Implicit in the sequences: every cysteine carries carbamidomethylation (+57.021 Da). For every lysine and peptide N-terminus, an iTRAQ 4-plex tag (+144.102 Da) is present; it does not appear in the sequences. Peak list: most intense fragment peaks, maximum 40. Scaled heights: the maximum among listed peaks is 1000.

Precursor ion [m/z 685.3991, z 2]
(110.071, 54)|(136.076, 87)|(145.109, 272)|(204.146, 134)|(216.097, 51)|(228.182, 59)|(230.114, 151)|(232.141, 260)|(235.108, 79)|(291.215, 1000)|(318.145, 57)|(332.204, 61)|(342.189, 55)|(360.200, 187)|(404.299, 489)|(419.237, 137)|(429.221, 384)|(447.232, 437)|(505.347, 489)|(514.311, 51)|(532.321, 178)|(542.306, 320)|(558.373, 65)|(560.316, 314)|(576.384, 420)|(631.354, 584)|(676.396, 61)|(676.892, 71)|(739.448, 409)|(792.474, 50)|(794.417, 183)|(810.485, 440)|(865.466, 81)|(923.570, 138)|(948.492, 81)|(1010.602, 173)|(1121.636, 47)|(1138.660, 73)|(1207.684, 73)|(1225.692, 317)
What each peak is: y1 (291.215), y2 (404.299), y3 (505.347), y4 (576.384), y5 (739.448), y6 (810.485), y7 (923.570), y8 (1010.602), y9 (1138.660), b1 (232.141), b2 (360.200), b3 (447.232), b4 (560.316), b5 (631.354), b6 (794.417), y4-H2O (558.373), y6-H2O (792.474), y9-NH3 (1121.636), b2-H2O (342.189), b3-H2O (429.221), b4-H2O (542.306), b8-H2O (948.492), a1 (204.146), a2 (332.204), a3 (419.237), a4 (532.321), parent-H2O++ (676.396), parent-NH3++ (676.892), internal QS (216.097), internal AY (235.108), imm(Y) (136.076), tag ion (145.109)
Candidates, best first:
1) SQSLAYATLK (0.99)
Modifications: only the fixed ones; Chemical formula: C56[13C]6H104N14[15N]2O18; Calculated mass: 1368.7857 Da; Intensity explained: 90%; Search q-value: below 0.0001; Order taken from the database: none

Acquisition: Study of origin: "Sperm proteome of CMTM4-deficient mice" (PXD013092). This one is from Mus musculus. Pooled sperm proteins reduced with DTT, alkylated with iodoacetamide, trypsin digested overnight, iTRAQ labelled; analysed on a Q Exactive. The sample: material: sperm; itraq mix: Cmtm4 knockout and wild type. Peptides were generated by digestion with trypsin. The mass spectrometer used for acquisition was Q Exactive.